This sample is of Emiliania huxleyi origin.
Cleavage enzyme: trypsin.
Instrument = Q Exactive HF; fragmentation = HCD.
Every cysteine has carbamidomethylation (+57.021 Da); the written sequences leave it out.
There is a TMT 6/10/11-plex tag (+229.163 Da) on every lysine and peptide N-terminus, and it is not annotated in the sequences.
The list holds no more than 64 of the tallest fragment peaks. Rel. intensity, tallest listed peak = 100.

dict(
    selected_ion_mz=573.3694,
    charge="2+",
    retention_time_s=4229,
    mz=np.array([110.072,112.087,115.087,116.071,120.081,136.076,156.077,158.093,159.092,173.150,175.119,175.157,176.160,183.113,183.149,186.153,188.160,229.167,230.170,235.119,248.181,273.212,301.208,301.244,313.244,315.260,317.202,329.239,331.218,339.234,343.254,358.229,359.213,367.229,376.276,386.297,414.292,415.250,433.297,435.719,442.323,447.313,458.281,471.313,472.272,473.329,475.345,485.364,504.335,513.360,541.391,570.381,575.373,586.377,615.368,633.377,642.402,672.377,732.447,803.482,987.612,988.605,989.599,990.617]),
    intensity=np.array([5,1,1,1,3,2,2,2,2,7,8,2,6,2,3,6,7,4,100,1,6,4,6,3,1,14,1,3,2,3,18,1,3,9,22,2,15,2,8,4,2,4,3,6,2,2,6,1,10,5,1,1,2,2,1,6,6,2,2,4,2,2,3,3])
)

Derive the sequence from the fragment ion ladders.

The precursor ion (m/z 573.3694, charge 2+) has a neutral mass of 1144.724 Da.

In the y series, reading runs from the C-terminus and begins at water plus a proton (19.018):
y1 376.276: +357.258 = K(+229.16)
y2 433.297: +57.021 = G
y3 504.335: +71.038 = A
y4 633.377: +129.042 = E
y5 732.447: +99.070 = V
y6 803.482: +71.035 = A
From the last y ion to the intact peptide (MH+): 342.25 = L/I with the terminal +229.16

Reading from the N-terminal end, the b series starts at a proton (1.007):
b1 343.254: +342.247 = L/I with the terminal +229.16
b2 414.292: +71.038 = A
b3 513.360: +99.068 = V
b4 642.402: +129.042 = E
MH+ - H2O - last b ion: 485.32 = a gap that may be K(+229.16) + Q (this step gives no order)

The matched sequence, IAVEAGK, has a theoretical mass of 1144.722 Da. Telling L from I takes more than these masses.

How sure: 0.99
What each peak is:
tag ion	230.170
a1	315.260
b1	343.254
y1	376.276
a2	386.297
b2	414.292
y2	433.297
a3	485.364
y3	504.335
b3	513.360
y4-H2O	615.368
y4	633.377
b4	642.402
y5	732.447
y6	803.482